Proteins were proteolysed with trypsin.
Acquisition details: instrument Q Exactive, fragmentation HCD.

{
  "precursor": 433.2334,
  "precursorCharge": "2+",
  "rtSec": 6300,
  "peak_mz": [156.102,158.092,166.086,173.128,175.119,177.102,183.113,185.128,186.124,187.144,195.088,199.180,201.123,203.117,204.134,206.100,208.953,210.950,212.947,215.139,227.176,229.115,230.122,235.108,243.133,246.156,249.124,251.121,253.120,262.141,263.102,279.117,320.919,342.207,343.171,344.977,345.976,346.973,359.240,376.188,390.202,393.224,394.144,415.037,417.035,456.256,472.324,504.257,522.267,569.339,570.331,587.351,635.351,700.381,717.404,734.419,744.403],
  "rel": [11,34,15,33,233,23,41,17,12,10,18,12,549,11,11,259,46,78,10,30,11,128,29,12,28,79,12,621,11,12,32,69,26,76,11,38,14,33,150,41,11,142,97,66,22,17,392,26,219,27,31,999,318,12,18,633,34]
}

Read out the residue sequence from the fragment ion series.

The uncharged mass of the precursor at m/z 433.2334 (2+) is 864.452 Da.

Beginning at water plus a proton (19.018), read the y ions from the C-terminus:
y1 175.119: +156.101 = R
y2 246.156: +71.037 = A
y3 359.240: +113.084 = L/I
y4 472.324: +113.084 = L/I
y5 587.351: +115.027 = D
y6 734.419: +147.068 = F
Gap between the last y ion and the whole peptide (MH+): 131.04 = M

Start at 1.007 (a proton) and follow the b series from the N-terminus:
b2 279.117: +278.110 = a gap, perhaps D + Y, or F + M
b3 394.144: +115.027 = D

The peptide assignment is MFDILAR, for which the calculated mass is 864.453 Da. The mass differences alone cannot distinguish L from I.

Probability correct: 99%
Fragment annotation:
y_1-NH3	158.092
y_1	175.119
int LA	185.128
int IL-CO	199.180
int IL	227.176
int FD-CO	235.108
y_2	246.156
a_2	251.121
int FD	263.102
b_2	279.117
y_3	359.240
int FDI	376.188
b_3	394.144
y_4	472.324
y_5-H2O	569.339
y_5	587.351
y_6	734.419